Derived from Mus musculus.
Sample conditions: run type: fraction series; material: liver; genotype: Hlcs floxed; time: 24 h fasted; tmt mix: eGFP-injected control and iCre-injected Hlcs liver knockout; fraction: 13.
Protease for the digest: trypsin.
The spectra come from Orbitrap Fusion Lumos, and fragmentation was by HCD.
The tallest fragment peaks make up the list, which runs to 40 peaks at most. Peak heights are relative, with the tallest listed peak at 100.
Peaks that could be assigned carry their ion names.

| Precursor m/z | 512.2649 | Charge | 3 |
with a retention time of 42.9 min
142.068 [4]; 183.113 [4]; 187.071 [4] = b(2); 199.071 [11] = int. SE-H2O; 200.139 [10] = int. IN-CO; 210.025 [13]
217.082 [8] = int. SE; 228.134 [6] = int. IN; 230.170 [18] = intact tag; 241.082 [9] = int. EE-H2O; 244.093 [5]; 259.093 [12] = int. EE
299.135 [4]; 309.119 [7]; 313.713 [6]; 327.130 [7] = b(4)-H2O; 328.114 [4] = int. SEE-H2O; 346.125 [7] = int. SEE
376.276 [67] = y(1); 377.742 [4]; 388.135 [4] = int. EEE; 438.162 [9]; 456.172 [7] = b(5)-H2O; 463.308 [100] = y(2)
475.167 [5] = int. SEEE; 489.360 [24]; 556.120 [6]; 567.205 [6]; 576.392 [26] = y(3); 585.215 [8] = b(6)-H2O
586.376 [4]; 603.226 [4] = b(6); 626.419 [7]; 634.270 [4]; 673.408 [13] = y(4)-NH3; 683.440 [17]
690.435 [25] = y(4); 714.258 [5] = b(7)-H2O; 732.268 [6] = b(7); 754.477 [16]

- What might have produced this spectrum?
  {"EGASEEEINLSK(+229.16)": 0.99}

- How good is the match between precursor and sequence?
  Expected m/z 512.2648; deviation +0.2 ppm.

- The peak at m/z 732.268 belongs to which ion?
  The signal at m/z 732.268 corresponds to b(7), namely the first 7 residues (EGASEEE), charge 1+.